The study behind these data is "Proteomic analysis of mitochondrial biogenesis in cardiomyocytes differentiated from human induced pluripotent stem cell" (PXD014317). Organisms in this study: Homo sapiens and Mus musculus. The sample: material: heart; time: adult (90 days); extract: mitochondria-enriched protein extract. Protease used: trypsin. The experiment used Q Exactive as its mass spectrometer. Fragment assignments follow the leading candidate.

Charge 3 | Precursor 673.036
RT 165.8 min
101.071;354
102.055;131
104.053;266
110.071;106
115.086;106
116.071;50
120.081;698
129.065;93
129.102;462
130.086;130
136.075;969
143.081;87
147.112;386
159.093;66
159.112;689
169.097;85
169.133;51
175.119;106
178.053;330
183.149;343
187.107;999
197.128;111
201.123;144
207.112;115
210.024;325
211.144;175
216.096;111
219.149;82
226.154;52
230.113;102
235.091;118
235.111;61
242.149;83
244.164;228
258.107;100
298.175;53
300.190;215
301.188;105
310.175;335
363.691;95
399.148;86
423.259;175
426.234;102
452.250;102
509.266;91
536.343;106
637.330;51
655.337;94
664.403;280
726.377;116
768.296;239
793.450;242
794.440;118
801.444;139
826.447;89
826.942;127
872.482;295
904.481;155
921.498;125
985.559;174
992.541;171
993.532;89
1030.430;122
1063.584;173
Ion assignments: y1 +K = 147.11; y2 +Y = 310.18; y3 +L = 423.26; y4 +L = 536.34; y6 +GA = 664.40; y7 +E = 793.45; y8 +Q = 921.50; y9 +A = 992.54; y10 +A = 1063.58; b2 +SV = 187.11; b3 +L = 300.19; y1-H2O = 129.10; y1-NH3 = 130.09; y8-NH3 = 904.48; y8-H2O 2+ = 452.25; b2-H2O = 169.10; a2 = 159.11; internal AA-CO = 115.09; internal GA = 129.07; internal AA = 143.08; internal LP-CO = 183.15; internal IS = 201.12; internal LP = 211.14; internal SQ = 216.10; internal QT = 230.11; internal GAL = 242.15; internal QE = 258.11; internal PIS = 298.18; internal PISQ = 426.23; internal PISQTQ = 655.34; Q immonium = 101.07; E immonium = 102.06; Y immonium = 136.08
Call: SVLPISQTQAAQEGALLYK 99%
Modified residues: none; Elemental formula: C90H149N23O29; Calculated mass: 2016.0892 Da; Species: Mus musculus